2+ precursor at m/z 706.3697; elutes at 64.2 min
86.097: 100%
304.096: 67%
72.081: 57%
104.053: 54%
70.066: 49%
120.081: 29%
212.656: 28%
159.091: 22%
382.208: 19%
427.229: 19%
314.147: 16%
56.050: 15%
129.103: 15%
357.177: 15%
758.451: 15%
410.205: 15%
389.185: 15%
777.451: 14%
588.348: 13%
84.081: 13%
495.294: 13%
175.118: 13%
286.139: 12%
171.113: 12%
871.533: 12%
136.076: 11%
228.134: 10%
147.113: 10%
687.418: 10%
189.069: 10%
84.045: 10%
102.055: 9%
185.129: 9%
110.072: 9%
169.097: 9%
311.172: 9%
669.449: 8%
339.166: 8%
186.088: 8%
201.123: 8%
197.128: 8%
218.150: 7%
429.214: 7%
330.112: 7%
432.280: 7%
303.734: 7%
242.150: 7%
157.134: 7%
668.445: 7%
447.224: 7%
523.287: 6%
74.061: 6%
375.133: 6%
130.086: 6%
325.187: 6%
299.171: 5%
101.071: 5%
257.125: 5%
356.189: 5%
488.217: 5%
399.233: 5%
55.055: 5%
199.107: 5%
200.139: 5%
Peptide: MGDLAFPTFTLAK
Probability: 99%
Alternative assignments: n/a
Modifications: none; Elemental formula: C66H102N14O18S; Theoretical neutral mass: 1410.7217 Da; Precursor mass error: +2.2 ppm; Explained intensity: 47%; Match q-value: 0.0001; Protein match: Arginine--tRNA ligase (argS, A0ABM9MSD0); Residues: 35-47; Organism: Fructobacillus tropaeoli; Neutral mass: 1410.725 Da; Order taken from the database: M1-G2, L4-A5, P7-F9, T10-L11
Labelled peaks:
86.097 immonium L/I
304.096 b(3)
104.053 immonium M
70.066 immonium P
120.081 immonium F
129.103 y(1)-H2O
357.177 internal-GDLA
777.451 y(7)
84.081 immonium K-NH3
286.139 internal-GDL
147.113 y(1)
189.069 b(2)
201.123 y(2)-NH3
218.150 y(2)
432.280 y(4)
447.224 internal-DLAF
74.061 immonium T
130.086 y(1)-NH3
488.217 b(5)
200.139 y(2)-H2O

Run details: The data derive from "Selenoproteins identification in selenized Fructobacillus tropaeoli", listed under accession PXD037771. Sampled organism(s): Fructobacillus tropaeoli. Conditions of this sample: strain: CRL 2034; material: cell-free extract; medium: MRSf; time: 24 h growth; extract: size-exclusion chromatography selenium peak fraction, trypsin digest. The protease used was trypsin. Fragmentation was carried out by HCD, with Q Exactive HF as the instrument.